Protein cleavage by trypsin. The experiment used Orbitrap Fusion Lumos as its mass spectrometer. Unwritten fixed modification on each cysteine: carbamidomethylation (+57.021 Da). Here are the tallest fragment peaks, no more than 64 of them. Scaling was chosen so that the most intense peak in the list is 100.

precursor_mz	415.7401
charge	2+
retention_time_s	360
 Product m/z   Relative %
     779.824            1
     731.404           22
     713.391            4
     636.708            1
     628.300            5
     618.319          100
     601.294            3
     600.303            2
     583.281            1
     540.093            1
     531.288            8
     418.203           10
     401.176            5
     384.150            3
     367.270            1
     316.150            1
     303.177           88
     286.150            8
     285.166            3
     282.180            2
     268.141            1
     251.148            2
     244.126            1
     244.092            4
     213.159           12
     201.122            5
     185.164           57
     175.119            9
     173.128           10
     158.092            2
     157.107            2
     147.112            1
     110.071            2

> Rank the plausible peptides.
VLSIDQR, probability 99%

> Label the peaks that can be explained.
[(157.107, "y1-H2O"), (158.092, "y1-NH3"), (173.128, "int. LS-CO"), (175.119, "y1"), (185.164, "a2"), (201.122, "int. LS"), (213.159, "b2"), (244.092, "int. DQ"), (282.180, "b3-H2O"), (285.166, "y2-H2O"), (286.150, "y2-NH3"), (303.177, "y2"), (316.150, "int. SID"), (401.176, "y3-NH3"), (418.203, "y3"), (531.288, "y4"), (600.303, "y5-H2O"), (601.294, "y5-NH3"), (618.319, "y5"), (713.391, "y6-H2O"), (731.404, "y6")]

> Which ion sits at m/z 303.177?
The peak at m/z 303.177 is the ion y2, which here means the last 2 residues (QR), charge 1+.

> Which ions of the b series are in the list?
b2.

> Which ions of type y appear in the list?
y1, y2, y3, y4, y5 and y6.

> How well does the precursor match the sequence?
That is an error of -0.1 ppm, since the calculated m/z is 415.7402.